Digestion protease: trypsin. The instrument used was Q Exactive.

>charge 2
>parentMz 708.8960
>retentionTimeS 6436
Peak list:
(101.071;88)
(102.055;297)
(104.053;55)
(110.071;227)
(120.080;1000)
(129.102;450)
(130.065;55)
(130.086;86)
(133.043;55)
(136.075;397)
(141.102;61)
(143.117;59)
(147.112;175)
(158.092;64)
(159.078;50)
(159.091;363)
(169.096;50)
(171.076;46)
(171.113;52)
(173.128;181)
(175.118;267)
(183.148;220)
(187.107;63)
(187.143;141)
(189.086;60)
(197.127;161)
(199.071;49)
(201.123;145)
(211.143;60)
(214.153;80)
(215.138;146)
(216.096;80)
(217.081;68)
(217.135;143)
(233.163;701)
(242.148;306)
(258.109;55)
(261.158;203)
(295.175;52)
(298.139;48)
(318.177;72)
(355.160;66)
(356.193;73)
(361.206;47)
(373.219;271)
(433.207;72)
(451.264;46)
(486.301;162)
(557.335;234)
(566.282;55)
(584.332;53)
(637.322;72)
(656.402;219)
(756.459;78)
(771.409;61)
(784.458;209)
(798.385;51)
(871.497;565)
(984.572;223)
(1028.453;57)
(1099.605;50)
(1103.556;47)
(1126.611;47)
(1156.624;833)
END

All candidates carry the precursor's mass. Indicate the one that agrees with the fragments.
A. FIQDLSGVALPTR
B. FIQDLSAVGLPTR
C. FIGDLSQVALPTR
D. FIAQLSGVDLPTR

Best fit: C
A count of matched b and y ions gives 7 for A, 5 for B, 13 for C and 5 for D.

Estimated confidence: 0.99
Ions assigned:
- 175.118: y1
- 373.219: y3
- 486.301: y4
- 557.335: y5
- 656.402: y6
- 784.458: y7
- 871.497: y8
- 984.572: y9
- 1099.605: y10
- 1156.624: y11
- 261.158: b2
- 318.177: b3
- 433.207: b4
- 158.092: y1-NH3
- 356.193: y3-NH3
- 233.163: a2
- 143.117: int. IG-CO
- 171.113: int. IG
- 173.128: int. LS-CO
- 183.148: int. LP-CO
- 201.123: int. LS
- 211.143: int. LP
- 216.096: int. SQ
- 101.071: imm. Q
- 120.080: imm. F